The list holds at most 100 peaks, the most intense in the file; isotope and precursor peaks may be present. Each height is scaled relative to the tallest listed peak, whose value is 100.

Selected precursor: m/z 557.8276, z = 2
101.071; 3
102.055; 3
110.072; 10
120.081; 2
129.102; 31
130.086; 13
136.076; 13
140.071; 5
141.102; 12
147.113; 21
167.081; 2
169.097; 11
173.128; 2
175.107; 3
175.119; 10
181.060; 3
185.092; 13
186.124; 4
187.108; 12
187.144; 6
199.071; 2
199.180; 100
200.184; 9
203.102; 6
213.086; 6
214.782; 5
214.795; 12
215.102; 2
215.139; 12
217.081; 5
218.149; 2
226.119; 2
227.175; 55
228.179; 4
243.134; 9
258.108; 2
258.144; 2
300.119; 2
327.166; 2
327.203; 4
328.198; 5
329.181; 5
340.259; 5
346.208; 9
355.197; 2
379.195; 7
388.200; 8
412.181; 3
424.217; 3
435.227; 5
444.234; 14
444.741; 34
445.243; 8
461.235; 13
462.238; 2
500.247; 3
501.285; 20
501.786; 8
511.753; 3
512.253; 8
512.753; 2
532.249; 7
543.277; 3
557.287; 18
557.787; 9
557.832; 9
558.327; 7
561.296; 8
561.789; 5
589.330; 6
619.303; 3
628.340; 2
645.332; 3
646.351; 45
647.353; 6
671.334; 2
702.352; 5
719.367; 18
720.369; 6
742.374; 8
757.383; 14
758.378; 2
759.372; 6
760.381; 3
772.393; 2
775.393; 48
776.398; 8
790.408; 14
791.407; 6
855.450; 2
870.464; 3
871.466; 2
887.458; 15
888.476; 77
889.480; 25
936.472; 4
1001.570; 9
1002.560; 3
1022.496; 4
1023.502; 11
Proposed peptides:
1. ILLEGKN(+0.98)QAK (prob. 99%)
Mass error: +1.1 ppm
Bonds covered: 9 of 9
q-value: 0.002
Observed mass: 1113.641 Da
Stretches of unproven order: none
Identified fragments: 101.07 -> Imm-Q; 102.06 -> Imm-E; 129.10 -> y1-H2O; 130.09 -> y1-NH3; 147.11 -> y1; 186.12 -> int. GK; 199.18 -> a2; 200.18 -> a2 iso1; 215.14 -> int. LE-CO; 218.15 -> y2; 227.18 -> b2; 228.18 -> b2 iso1; 243.13 -> int. LE; 328.20 -> y3-H2O; 329.18 -> y3-NH3; 340.26 -> b3; 346.21 -> y3; 379.20 -> y7-H2O²⁺; 388.20 -> y7²⁺; 444.74 -> y8²⁺; 445.24 -> y8²⁺ iso1; 461.24 -> y4; 462.24 -> y4 iso1; 501.29 -> y9²⁺; 501.79 -> y9²⁺ iso1; 589.33 -> y5; 646.35 -> y6; 647.35 -> y6 iso1; 757.38 -> y7-H2O; 775.39 -> y7; 776.40 -> y7 iso1; 870.46 -> y8-H2O; 871.47 -> y8-H2O iso1; 888.48 -> y8; 889.48 -> y8 iso1; 1001.57 -> y9

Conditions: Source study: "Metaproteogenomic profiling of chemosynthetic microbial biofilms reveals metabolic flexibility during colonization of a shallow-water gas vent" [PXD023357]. Recorded for this sample: organism: microbial mat metagenome (Epsilon- and Gammaproteobacteria); material: filamentous microbial biofilm; setting: shallow-water marine gas vent, about 3 m depth; extract: total protein, Laemmli buffer and urea, in-gel trypsin digest; method: label-free nanoLC-MS/MS, C18, Q Exactive HF, data-dependent acquisition. enzyme=trypsin.